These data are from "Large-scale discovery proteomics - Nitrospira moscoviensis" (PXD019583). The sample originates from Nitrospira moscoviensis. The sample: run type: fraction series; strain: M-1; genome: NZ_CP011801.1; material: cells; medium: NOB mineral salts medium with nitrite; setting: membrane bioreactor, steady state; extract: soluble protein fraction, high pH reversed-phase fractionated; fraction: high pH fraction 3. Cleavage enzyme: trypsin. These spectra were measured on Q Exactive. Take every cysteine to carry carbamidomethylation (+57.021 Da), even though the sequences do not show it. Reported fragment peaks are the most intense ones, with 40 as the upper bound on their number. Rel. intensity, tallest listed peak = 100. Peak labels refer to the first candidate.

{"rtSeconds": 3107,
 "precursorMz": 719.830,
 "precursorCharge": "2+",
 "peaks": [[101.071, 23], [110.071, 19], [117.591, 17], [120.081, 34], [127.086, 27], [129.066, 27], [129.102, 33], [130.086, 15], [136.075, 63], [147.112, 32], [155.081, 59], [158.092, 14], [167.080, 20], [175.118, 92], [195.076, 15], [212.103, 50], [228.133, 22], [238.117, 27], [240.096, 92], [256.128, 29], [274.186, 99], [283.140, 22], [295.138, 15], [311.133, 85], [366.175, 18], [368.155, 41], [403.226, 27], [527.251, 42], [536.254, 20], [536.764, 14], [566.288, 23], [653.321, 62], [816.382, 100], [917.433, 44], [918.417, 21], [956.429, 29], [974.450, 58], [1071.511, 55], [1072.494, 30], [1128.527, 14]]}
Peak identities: y1 +R at 175.12, y2 +V at 274.19, y3 +E at 403.23, y4 +Y at 566.29, y5 +S at 653.32, y6 +Y at 816.38, y7 +T at 917.43, y8 +G at 974.45, y9 +P at 1071.51, y9(2+) at 536.25, y10 +G at 1128.53, b2 +[Gln->pyro-Glu]-QQ at 240.10, b3 +A at 311.13, b4 +G at 368.16, y1-NH3 at 158.09, y8-H2O at 956.43, y9-H2O(2+) at 527.25, a2 at 212.10, a3 at 283.14, internal GP-CO at 127.09, internal AG at 129.07, internal GP at 155.08, internal PGT-H2O at 238.12, internal PGT at 256.13, immonium Q at 101.07, immonium Y at 136.08
Sequence: [Gln->pyro-Glu]-QQAGPGTYSYEVR
Match confidence: near certain, 99%
Alternative assignments: none
Formula: C63H91N17O22; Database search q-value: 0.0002; Protein match: Uncharacterized protein (NITMOv2_0482, A0A0K2G7J4); Protein positions: 127-139; Neutral mass: 1437.645 Da